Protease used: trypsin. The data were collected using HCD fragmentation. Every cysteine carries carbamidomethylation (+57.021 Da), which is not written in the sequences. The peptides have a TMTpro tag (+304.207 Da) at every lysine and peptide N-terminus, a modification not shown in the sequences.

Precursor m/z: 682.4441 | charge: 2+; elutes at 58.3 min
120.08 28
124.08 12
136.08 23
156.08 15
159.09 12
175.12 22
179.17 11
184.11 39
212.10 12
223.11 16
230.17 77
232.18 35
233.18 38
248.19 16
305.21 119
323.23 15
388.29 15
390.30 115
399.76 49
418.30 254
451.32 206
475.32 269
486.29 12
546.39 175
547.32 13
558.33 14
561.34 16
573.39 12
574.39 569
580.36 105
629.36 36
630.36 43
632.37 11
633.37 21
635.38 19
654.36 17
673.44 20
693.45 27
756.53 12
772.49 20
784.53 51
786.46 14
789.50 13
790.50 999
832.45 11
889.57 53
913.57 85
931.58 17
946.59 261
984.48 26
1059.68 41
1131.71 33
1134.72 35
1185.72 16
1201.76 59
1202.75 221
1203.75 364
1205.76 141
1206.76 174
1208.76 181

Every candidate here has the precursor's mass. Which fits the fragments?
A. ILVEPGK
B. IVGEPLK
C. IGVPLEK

C

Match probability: 99%
Assignments:
305.21 → tag ion
390.30 → a(1)
418.30 → b(1)
451.32 → y(1)
475.32 → b(2)
546.39 → a(3)
574.39 → b(3)
580.36 → y(2)
673.44 → precursor-18^2+
693.45 → y(3)
756.53 → a(5)
772.49 → y(4)-18
784.53 → b(5)
790.50 → y(4)
889.57 → y(5)
913.57 → b(6)
946.59 → y(6)